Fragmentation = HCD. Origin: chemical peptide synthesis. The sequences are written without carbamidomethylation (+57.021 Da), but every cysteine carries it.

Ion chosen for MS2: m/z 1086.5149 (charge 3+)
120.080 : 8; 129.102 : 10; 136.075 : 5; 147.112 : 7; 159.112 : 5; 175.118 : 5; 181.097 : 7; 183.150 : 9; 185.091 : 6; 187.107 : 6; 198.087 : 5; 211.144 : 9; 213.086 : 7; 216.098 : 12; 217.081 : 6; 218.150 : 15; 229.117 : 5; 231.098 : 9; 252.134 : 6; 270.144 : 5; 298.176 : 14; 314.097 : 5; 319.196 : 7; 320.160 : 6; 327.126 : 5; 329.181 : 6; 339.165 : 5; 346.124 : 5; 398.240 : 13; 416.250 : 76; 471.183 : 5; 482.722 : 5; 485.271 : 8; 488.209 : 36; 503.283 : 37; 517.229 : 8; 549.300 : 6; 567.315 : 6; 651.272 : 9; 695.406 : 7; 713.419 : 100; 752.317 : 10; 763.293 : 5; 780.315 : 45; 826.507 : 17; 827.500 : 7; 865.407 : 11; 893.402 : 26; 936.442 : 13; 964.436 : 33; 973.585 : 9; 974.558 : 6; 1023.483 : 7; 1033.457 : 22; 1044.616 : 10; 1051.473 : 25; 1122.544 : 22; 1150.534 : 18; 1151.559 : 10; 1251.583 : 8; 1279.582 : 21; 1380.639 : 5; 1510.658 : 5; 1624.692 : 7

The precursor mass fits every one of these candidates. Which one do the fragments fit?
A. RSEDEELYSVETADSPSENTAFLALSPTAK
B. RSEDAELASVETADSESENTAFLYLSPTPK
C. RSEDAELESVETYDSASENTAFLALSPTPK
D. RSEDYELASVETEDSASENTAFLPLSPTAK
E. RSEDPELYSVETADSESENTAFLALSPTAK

Option D. Ion matches (b and y): 7 for A, 2 for B, 7 for C, 20 for D and 6 for E.

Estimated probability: 0.99
Interpreted peaks: 713.419 y7 | 416.250 y4 | 780.315 b6 | 503.283 y5 | 488.209 b4 | 964.436 b8 | 893.402 b7 | 1051.473 b9 | 1033.457 b9-H2O | 1122.544 a10 | 1279.582 b11 | 1150.534 b10 | 826.507 y8 | 218.150 y2 | 298.176 internal PLS | 398.240 y4-H2O | 936.442 a8 | 216.098 internal NT | 865.407 a7 | 1044.616 y10 | 129.102 y1-H2O | 752.317 a6 | 973.585 y9 | 211.144 internal LP | 651.272 b5 | 231.098 internal ET | 183.150 internal LP-CO | 1251.583 a11 | 485.271 y5-H2O | 517.229 b9-H2O(2+) | 120.080 F immonium | 695.406 y7-H2O | 1624.692 b14 | 319.196 y3 | 147.112 y1 | 213.086 internal ET-H2O | 217.081 internal SE | 567.315 internal PLSPTA | 252.134 internal PTA-H2O | 185.091 internal SP | 187.107 internal SV | 320.160 internal TAF | 471.183 b4-NH3 | 229.117 internal VE | 270.144 internal PTA | 763.293 b6-NH3 | 136.075 Y immonium | 346.124 internal TED | 198.087 internal NT-H2O | 159.112 internal SV-CO | 482.722 b8(2+) | 1380.639 b12